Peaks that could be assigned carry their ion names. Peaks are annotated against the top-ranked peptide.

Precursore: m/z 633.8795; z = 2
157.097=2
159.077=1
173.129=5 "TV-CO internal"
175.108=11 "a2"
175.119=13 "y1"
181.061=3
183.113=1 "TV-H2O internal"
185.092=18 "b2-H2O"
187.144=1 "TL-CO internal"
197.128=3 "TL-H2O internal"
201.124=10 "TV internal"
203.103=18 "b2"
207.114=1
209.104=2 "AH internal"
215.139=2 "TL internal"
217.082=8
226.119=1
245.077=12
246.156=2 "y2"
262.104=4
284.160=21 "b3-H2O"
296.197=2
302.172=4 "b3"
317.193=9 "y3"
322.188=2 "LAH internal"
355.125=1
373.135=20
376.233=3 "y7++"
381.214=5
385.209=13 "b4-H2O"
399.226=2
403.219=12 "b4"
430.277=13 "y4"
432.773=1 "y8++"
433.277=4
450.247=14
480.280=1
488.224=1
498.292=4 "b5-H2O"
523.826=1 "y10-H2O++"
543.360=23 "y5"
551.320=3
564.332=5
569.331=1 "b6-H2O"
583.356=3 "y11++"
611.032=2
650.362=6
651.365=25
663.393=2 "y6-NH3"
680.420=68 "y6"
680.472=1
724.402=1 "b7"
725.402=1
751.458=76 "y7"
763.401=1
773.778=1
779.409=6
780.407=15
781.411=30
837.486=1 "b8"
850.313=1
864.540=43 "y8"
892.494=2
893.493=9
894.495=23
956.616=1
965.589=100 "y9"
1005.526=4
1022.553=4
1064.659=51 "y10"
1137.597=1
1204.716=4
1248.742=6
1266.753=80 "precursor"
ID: TTVTLAHLLAAR (99%)
Formula: C56H99N17O16; Theoretical neutral mass: 1265.7456 Da; Error: -0.9 ppm; Matched intensity: 72%; Bonds covered: 11 of 11; Protein match: Protein FAM98B (Fam98b, Q80VD1); Protein positions: 264-275; Protein's organism: Mus musculus; Precursor neutral mass: 1265.744 Da; Residues whose order the peaks leave open: none

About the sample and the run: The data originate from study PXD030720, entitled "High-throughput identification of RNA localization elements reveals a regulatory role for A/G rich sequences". Organism of origin: Mus musculus. The study identifies RNA sequence elements in mouse 3′ UTRs that direct transcripts to neurites, using a massively parallel reporter assay in neuronal cell lines. Proteins binding the identified localization elements were found by pull-down with desthiobiotinylated RNA probes from lysates of differentiated CAD or N2a cells, followed by LC-MS/MS. Conditions of this sample: material: RNA pull-down eluate from differentiated neuronal cell lysate; extract: desthiobiotinylated RNA affinity purification. Digestion was done with trypsin. Instrument of acquisition: Q Exactive HF. Fragments with a clear isotope pattern were recalculated as singly charged ions.